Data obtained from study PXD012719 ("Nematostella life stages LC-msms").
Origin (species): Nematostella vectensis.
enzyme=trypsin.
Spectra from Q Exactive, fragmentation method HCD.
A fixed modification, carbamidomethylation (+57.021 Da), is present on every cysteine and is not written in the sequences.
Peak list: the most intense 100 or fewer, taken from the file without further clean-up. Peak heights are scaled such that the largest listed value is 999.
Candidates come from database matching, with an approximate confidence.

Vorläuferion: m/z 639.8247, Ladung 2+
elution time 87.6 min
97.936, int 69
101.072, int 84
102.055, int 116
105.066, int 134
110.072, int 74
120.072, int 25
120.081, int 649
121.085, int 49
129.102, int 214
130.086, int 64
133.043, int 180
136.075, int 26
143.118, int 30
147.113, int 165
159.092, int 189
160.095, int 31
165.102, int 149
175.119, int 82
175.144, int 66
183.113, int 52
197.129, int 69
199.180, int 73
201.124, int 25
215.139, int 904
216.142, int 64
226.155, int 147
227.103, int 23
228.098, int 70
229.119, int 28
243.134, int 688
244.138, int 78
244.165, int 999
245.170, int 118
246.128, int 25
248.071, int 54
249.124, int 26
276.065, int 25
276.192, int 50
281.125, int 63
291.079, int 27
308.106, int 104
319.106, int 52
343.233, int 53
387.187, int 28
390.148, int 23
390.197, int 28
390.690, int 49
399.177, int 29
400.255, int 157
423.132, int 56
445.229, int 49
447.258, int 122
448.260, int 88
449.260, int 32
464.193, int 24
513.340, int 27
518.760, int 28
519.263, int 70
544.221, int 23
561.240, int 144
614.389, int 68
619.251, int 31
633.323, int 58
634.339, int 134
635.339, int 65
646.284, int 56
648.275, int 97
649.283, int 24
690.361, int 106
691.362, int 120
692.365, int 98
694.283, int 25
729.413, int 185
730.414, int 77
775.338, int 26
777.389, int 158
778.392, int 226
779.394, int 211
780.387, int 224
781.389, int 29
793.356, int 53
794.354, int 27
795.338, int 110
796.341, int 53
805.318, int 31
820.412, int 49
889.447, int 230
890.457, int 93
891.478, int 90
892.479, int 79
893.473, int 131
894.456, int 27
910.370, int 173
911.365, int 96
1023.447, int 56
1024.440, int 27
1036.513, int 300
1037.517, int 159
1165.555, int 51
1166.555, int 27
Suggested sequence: LEFCDTIGVPK, 0.99
PTMs: only the fixed ones
Calculated mass: 1277.6326 Da
Error: +1.8 ppm
Bond coverage: 10 of 10
Source protein: Transgelin (NEMVEDRAFT_v1g161196, A7RPC0)
Location: 92-102
Observed mass: 1277.635 Da
Order taken from the database: none
Peak annotations: 244.165 is y2 | 215.139 is a2 | 243.134 is b2 | 120.081 is imm(F) | 1036.513 is y9 | 889.447 is y8 | 129.102 is y1-H2O | 729.413 is y7 | 133.043 is imm(C(cam)) | 147.113 is y1 | 1037.517 is y9 iso1 | 400.255 is y4 | 226.155 is y2-H2O | 245.170 is y2 iso1 | 102.055 is imm(E) | 308.106 is internal-FC | 890.457 is y8 iso1 | 244.138 is b2 iso1 | 730.414 is y7 iso1 | 197.129 is internal-VP | 614.389 is y6 | 130.086 is y1-NH3 | 216.142 is a2 iso1 | 423.132 is internal-FCD | 248.071 is internal-CD-CO | 343.233 is y3 | 1165.555 is y10 | 121.085 is imm(F) iso1 | 445.229 is y8++ | 518.760 is y9++ | 387.187 is internal-DTIG | 1166.555 is y10 iso1 | 513.340 is y5 | 276.065 is internal-CD